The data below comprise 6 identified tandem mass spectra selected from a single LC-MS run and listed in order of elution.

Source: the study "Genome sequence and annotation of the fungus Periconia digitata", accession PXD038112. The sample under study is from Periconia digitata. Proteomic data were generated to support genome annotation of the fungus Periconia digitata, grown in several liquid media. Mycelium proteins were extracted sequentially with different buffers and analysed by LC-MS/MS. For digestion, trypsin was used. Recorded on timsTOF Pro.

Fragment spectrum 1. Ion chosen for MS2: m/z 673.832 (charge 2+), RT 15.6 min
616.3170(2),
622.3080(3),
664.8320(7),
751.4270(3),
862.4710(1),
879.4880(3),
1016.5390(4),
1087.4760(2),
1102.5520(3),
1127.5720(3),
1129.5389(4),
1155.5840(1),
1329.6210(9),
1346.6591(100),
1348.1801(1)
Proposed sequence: DSQHQTYGLGIK - probable, 90%
Cleavages seen: 5 of 11
Labelled peaks: 616.3170 y11^2+, 664.8320 precursor-H2O^2+, 751.4270 y7, 862.4710 y8-NH3, 879.4880 y8, 1016.5390 y9, 1087.4760 b10, 1127.5720 y10-NH3, 1346.6591 precursor

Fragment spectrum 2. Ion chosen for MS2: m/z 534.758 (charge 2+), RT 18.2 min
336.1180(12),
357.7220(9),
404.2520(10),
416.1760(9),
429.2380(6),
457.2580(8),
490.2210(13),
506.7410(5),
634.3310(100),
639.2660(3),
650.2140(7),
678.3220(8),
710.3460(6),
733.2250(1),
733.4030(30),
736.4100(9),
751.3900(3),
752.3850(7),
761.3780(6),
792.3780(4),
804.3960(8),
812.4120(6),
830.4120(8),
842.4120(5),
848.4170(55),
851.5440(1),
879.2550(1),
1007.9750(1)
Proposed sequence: GYDVTMVQR - probable, 90%
Cleavages seen: 3 of 8
Labelled peaks: 336.1180 b3, 634.3310 y5, 733.4030 y6, 830.4120 y7-H2O, 848.4170 y7

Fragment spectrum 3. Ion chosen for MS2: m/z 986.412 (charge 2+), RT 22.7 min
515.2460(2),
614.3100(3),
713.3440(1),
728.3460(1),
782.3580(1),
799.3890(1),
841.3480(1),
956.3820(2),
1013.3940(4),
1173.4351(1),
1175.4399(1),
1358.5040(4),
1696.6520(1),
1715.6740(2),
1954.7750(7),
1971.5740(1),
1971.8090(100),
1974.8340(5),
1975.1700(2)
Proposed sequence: TGVADAVNAC(cam)GDAC(cam)SDFNK - probable, 90%
Cleavages seen: 7 of 18
Labelled peaks: 515.2460 b6, 614.3100 b7, 728.3460 b8, 782.3580 b9-NH3, 799.3890 b9, 841.3480 y7, 956.3820 y8, 1013.3940 y9, 1173.4351 y10, 1358.5040 y12, 1696.6520 y16-H2O, 1971.8090 precursor

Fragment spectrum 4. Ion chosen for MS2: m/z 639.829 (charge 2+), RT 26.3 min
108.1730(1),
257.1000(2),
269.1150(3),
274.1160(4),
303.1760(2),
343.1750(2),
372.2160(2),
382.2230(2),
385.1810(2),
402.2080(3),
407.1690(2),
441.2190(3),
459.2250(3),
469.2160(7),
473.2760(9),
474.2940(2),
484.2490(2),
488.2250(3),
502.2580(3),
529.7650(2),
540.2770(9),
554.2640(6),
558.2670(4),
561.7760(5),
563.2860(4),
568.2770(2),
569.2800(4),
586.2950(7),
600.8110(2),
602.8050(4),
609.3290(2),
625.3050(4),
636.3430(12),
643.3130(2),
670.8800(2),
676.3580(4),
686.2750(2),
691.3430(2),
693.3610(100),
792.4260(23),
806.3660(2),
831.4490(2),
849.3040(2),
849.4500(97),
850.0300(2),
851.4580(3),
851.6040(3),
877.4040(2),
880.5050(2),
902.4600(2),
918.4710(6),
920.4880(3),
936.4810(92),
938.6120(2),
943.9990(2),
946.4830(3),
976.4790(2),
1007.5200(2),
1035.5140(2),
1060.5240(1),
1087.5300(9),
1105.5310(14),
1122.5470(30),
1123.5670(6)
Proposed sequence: GVWSGVGYAVQR - confident, 99%
Cleavages seen: 9 of 11
Labelled peaks: 274.1160 int(WS), 303.1760 y2, 343.1750 b3, 469.2160 b5-H2O, 473.2760 y4, 561.7760 y10^2+, 568.2770 b6-H2O, 586.2950 b6, 602.8050 y11-NH3^2+, 625.3050 b7-H2O, 636.3430 y5, 643.3130 b7, 693.3610 y6, 792.4260 y7, 806.3660 b8, 849.4500 y8, 877.4040 b9, 918.4710 y9-H2O, 936.4810 y9, 976.4790 b10, 1087.5300 b11-NH3, 1105.5310 y10-NH3, 1122.5470 y10

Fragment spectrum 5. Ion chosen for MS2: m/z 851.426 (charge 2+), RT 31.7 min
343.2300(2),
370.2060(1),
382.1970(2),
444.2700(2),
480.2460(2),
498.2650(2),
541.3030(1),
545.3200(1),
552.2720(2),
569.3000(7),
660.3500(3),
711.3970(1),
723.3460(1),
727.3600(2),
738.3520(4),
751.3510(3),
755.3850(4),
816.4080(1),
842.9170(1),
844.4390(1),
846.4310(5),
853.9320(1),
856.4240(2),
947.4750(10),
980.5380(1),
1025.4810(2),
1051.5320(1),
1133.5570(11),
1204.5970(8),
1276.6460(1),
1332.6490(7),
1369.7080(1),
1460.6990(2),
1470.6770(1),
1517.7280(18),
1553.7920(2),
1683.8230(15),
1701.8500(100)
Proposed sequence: AIGQGAAWTWDTTPVK - confident, 99%
Cleavages seen: 10 of 15
Labelled peaks: 343.2300 y3, 370.2060 b4, 480.2460 b6-H2O, 498.2650 b6, 541.3030 a7, 545.3200 y5, 552.2720 b7-NH3, 569.3000 b7, 660.3500 y6, 738.3520 b8-NH3, 755.3850 b8, 842.9170 precursor-NH3^2+, 846.4310 y7, 856.4240 b9, 947.4750 y8, 1025.4810 b10-NH3, 1133.5570 y9, 1204.5970 y10, 1332.6490 y12, 1460.6990 y13, 1517.7280 y14, 1701.8500 precursor

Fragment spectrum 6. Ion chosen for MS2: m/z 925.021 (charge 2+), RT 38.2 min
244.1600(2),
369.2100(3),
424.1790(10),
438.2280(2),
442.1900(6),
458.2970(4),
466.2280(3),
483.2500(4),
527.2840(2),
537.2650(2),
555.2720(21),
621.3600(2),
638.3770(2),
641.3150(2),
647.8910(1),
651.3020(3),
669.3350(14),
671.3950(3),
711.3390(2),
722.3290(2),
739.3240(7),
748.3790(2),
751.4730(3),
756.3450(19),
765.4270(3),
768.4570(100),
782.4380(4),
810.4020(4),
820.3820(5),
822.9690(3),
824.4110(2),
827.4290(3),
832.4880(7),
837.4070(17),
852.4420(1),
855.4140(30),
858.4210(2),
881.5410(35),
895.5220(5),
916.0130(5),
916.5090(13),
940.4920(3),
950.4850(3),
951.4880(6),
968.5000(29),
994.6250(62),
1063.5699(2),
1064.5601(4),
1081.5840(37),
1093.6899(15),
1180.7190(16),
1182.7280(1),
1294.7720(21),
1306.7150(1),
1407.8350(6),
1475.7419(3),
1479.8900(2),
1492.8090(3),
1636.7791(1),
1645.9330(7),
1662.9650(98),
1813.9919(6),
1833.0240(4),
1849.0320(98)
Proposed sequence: DAPSALNSVIIPNVTLPK - confident, 99%
Cleavages seen: 12 of 17
Labelled peaks: 244.1600 y2, 369.2100 int(PSAL), 424.1790 b5-H2O, 442.1900 b5, 458.2970 y4, 483.2500 int(PSALN), 537.2650 b6-H2O, 555.2720 b6, 647.8910 y12^2+, 651.3020 b7-H2O, 671.3950 y6, 739.3240 b8-NH3, 756.3450 b8, 768.4570 y7, 822.9690 y16-H2O^2+, 837.4070 b9-H2O, 855.4140 b9, 881.5410 y8, 916.0130 precursor-H2O^2+, 916.5090 precursor-NH3^2+, 950.4850 b10-H2O, 951.4880 b10-NH3, 968.5000 b10, 994.6250 y9, 1063.5699 b11-H2O, 1064.5601 b11-NH3, 1081.5840 b11, 1093.6899 y10, 1180.7190 y11, 1294.7720 y12, 1407.8350 y13, 1475.7419 b15-NH3, 1492.8090 b15, 1645.9330 y16-NH3, 1662.9650 y16, 1849.0320 precursor